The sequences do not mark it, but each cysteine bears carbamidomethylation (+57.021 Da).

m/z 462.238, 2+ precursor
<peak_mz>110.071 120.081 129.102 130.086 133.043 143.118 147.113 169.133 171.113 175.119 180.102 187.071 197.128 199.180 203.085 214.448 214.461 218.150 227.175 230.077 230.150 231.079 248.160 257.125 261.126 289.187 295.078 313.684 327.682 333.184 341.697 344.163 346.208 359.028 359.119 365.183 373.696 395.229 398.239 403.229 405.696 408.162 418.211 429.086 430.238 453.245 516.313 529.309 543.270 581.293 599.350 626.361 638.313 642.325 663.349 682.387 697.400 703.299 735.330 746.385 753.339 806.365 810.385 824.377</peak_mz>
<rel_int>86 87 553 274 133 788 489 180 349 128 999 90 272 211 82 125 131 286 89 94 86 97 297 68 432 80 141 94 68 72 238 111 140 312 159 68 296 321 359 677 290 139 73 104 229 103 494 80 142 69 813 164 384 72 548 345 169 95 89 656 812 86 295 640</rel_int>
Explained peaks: 129.102 = y1-H2O; 130.086 = y1-NH3; 147.113 = y1; 197.128 = b2-CH4SO; 218.150 = y2; 257.125 = internal-GGAA; 261.126 = b2; 289.187 = y3; 344.163 = b3-CH4SO; 346.208 = y4; 373.696 = y8-CH4SO²⁺; 403.229 = y5; 405.696 = y8²⁺; 408.162 = b3; 430.238 = p-CH4SO²⁺; 516.313 = y6; 599.350 = y7-CH4SO; 642.325 = b7-CH4SO; 663.349 = y7; 746.385 = y8-CH4SO; 810.385 = y8
Call: IM[Oxidation]M[Oxidation]LGGAAK
Certainty: near certain
Mods: oxidation on M2 and oxidation on M3
Molecular formula: C38H70N10O12S2
Theoretical neutral mass: 922.4616 Da
Intensity explained: 44%
Bond coverage: 8 of 8
Order taken from the database: none

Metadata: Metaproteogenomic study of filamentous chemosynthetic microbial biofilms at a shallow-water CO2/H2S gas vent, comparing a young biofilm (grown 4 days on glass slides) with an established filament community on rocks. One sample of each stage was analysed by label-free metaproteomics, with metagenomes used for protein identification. Sample conditions: organism: microbial mat metagenome (Epsilon- and Gammaproteobacteria); material: filamentous microbial biofilm; setting: shallow-water marine gas vent, about 3 m depth; extract: total protein, Laemmli buffer and urea, in-gel trypsin digest; method: label-free nanoLC-MS/MS, C18, Q Exactive HF, data-dependent acquisition. Digestion enzyme: trypsin.